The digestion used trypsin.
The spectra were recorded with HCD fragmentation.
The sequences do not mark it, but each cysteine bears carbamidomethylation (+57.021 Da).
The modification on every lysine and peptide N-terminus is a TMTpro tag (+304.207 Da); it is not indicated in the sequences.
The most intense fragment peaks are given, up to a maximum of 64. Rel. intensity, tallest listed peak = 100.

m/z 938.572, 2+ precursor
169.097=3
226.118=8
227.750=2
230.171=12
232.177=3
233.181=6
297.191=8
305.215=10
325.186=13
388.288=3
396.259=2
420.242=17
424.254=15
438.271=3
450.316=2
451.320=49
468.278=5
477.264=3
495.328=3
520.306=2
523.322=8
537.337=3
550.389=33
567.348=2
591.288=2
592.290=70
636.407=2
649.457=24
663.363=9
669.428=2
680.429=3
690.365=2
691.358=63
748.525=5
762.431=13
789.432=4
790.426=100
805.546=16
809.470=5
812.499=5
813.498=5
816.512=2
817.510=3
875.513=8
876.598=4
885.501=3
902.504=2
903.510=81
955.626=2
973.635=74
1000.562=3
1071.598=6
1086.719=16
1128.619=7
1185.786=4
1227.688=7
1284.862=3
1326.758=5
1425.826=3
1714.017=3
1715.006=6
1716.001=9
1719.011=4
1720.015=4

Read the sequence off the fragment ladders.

The precursor sits at m/z 938.572 with charge 2+, so the neutral mass is 1875.129 Da.

y ladder as read from the C-terminus, with water plus a proton (19.018) as the base:
y1 451.320: +432.302 = K(+304.21)
y2 550.389: +99.069 = V
y3 649.457: +99.068 = V
y4 748.525: +99.068 = V
y5 805.546: +57.021 = G
y7 973.635: +168.089 = a gap, perhaps A + P
y8 1086.719: +113.084 = L/I
y9 1185.786: +99.067 = V
y10 1284.862: +99.076 = V
From the final y ion to the full peptide (MH+): 591.27 = residues left unassigned

Stepping through the b ions from the N-terminus, beginning from a proton (1.007):
b1 420.242: +419.235 = D with the terminal +304.21
b2 477.264: +57.022 = G
b3 592.290: +115.026 = D
b4 691.358: +99.068 = V
b5 790.426: +99.068 = V
b6 903.510: +113.084 = L/I
b7 1000.562: +97.052 = P
b8 1071.598: +71.036 = A
b9 1128.619: +57.021 = G
b10 1227.688: +99.069 = V
b11 1326.758: +99.070 = V
b12 1425.826: +99.068 = V
Remainder from the last b ion to MH+ minus water: 432.30 = K(+304.21)

Calculated mass 1875.133 Da; matched peptide DGDVVLPAGVVVK. These steps cannot tell L from I.

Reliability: firm
Ions assigned: PA internal = 169.10, PAG internal = 226.12, intact tag = 305.22, PAGV internal = 325.19, b1 = 420.24, PAGVV internal = 424.25, y1 = 451.32, b2 = 477.26, PAGVVV internal = 523.32, y2 = 550.39, b3 = 592.29, y3 = 649.46, a4 = 663.36, b4 = 691.36, y4 = 748.53, a5 = 762.43, b5 = 790.43, y5 = 805.55, a6 = 875.51, b6-H2O = 885.50, b6 = 903.51, y7 = 973.64, b7 = 1000.56, b8 = 1071.60, y8 = 1086.72, b9 = 1128.62, y9 = 1185.79, b10 = 1227.69, y10 = 1284.86, b11 = 1326.76, b12 = 1425.83